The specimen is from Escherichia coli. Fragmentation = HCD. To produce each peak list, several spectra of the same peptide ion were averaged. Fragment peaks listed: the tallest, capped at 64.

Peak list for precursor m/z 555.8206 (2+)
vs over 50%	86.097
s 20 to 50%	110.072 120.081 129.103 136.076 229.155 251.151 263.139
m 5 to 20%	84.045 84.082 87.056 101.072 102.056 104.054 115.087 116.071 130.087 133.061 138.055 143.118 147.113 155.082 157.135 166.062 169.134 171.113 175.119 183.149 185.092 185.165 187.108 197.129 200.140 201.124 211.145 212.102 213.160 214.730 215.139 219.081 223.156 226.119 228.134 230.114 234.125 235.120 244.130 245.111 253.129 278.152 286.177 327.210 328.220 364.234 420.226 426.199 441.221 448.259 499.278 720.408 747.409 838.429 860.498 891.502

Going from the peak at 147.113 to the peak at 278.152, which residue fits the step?
Observed 131.039, residue mass 131.040, matched to methionine (M).

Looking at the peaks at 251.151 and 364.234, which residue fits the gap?
The residue matching the gap of 113.083 is leucine or isoleucine (L/I), residue mass 113.084.

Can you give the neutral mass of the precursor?
1109.627 Da, found by subtracting 1.00728 from the m/z and multiplying the difference by 2.

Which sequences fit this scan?
#1 LHIALDGIMK, firm

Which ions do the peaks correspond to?
imm K-NH3 84.082
imm L/I 86.097
imm M 104.054
imm H 110.072
y1-H2O 129.103
y1-NH3 130.087
y1 147.113
a2 223.156
b2 251.151
y2 278.152
b3 364.234
y4 448.259
y9²⁺ 499.278
b7 720.408
y7 747.409
y8 860.498

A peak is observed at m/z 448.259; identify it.
m/z 448.259 represents y4, namely the last 4 residues (GIMK), charge 1+.

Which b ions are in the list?
b2, b3 and b7.

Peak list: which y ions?
y1, y2, y4, y7, y8 and y9.